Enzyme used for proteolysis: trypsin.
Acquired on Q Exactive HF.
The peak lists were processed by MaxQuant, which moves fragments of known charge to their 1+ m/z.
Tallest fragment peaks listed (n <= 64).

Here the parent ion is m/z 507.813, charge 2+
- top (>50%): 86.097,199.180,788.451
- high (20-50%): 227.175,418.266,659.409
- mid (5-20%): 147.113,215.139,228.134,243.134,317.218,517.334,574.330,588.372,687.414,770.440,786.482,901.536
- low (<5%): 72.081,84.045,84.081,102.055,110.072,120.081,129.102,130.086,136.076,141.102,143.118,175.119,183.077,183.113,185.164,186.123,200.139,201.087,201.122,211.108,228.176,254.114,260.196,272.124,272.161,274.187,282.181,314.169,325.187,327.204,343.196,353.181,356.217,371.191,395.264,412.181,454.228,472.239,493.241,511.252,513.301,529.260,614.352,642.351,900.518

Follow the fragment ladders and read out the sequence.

Neutral mass 1013.611 Da (precursor m/z 507.813, 2+).

y-ion ladder, read starting at the C-terminus, from H2O plus a proton (19.018):
y1 147.113: +128.095 = K
y2 260.196: +113.083 = L/I
y3 317.218: +57.022 = G
y4 418.266: +101.048 = T
y5 517.334: +99.068 = V
y6 588.372: +71.038 = A
y7 659.409: +71.037 = A
y8 788.451: +129.042 = E
y9 901.536: +113.085 = L/I
Spacing between the final y ion and MH+: 113.08 = L/I

b ladder as read from the N-terminus, with a proton (1.007) as the base:
b2 227.175: +226.168 = tentatively L/I + L/I
b3 356.217: +129.042 = E

The matched sequence, LLEAAVTGLK, has a theoretical mass of 1013.612 Da. Caveat: nothing in these steps tells L from I.

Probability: 99%
Annotation:
m/z 72.081: imm V
m/z 84.045: imm E-H2O
m/z 84.081: imm K-NH3
m/z 86.097: imm L/I
m/z 102.055: imm E
m/z 129.102: y1-H2O
m/z 130.086: y1-NH3
m/z 147.113: y1
m/z 183.077: int. EA-H2O
m/z 183.113: int. VT-H2O
m/z 199.180: a2
m/z 201.087: int. EA
m/z 201.122: int. VT
m/z 215.139: int. LE-CO
m/z 227.175: b2
m/z 243.134: int. LE
m/z 254.114: int. EAA-H2O
m/z 260.196: y2
m/z 272.124: int. EAA
m/z 272.161: int. AVT
m/z 314.169: int. LEA
m/z 317.218: y3
m/z 343.196: int. AAVT
m/z 356.217: b3
m/z 371.191: int. EAAV
m/z 418.266: y4
m/z 517.334: y5
m/z 588.372: y6
m/z 659.409: y7
m/z 770.440: y8-H2O
m/z 788.451: y8
m/z 901.536: y9